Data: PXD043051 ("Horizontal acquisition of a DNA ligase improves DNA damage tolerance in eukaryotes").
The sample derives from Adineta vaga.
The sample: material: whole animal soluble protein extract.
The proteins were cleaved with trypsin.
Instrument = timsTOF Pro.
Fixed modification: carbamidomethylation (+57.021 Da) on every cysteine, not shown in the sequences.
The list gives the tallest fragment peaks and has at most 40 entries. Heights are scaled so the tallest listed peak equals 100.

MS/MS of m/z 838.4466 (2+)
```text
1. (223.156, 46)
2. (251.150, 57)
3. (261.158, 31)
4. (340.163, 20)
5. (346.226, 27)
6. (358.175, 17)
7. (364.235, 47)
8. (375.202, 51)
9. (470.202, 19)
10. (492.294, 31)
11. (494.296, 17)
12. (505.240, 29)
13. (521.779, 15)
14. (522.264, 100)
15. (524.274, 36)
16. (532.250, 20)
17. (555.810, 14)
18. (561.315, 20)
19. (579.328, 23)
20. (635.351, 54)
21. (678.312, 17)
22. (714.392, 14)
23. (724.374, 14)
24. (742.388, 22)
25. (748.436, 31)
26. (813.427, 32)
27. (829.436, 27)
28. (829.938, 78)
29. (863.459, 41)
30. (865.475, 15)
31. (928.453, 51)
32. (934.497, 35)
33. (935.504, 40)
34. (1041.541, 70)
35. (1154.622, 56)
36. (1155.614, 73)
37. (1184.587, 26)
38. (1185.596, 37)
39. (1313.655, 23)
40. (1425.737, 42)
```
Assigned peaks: 261.158 (y(2)) | 375.202 (y(3)) | 522.264 (y(4)) | 635.351 (y(5)) | 748.436 (y(6)) | 863.459 (y(7)) | 934.497 (y(8)) | 1184.587 (y(10)) | 1425.737 (y(12)) | 251.150 (b(2)) | 364.235 (b(3)) | 492.294 (b(4)) | 579.328 (b(5)) | 742.388 (b(6)) | 813.427 (b(7)) | 928.453 (b(8)) | 1041.541 (b(9)) | 1154.622 (b(10)) | 358.175 (y(3)-NH3) | 505.240 (y(4)-NH3) | 346.226 (b(3)-H2O) | 561.315 (b(5)-H2O) | 724.374 (b(6)-H2O) | 223.156 (a(2)) | 714.392 (a(6)) | 829.436 (precursor-H2O(2+)) | 829.938 (precursor-NH3(2+)) | 935.504 (y(8) isotope) | 1185.596 (y(10) isotope)
Potential peptides:
- HLLQSYADLIFNNK: 0.99
Mass error: +3.4 ppm
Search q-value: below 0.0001
Precursor neutral mass: 1674.879 Da
Order taken from the database: H1-L2, N13-K14